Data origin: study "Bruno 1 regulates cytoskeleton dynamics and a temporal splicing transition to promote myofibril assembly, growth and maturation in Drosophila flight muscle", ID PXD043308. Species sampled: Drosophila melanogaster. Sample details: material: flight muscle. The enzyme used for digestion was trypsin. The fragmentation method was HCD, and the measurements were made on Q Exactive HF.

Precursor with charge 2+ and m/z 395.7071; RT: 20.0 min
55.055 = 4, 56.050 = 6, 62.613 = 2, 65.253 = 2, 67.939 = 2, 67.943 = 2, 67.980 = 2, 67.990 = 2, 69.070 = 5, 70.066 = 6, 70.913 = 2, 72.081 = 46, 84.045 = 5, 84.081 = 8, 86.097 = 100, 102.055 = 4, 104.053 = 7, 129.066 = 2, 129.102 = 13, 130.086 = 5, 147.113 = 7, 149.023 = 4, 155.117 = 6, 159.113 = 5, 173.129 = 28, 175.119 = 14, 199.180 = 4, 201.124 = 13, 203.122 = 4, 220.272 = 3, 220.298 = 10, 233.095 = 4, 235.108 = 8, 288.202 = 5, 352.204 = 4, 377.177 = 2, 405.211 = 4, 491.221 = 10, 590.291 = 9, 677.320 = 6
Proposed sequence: ISVNSDR
Confidence in the match: 0.98
Modified residues: none
Calculated monoisotopic mass: 789.3981 Da
Error: +2.0 ppm
Intensity explained: 61%
Measured neutral mass: 789.400 Da
Residues the ladder does not order: S5-D6
Assignments: y1 +R (175.119); y3 +SD (377.177); y4 +N (491.221); y5 +V (590.291); y6 +S (677.320); b2 +IS (201.124); a2 (173.129); immonium V (72.081); immonium L/I (86.097)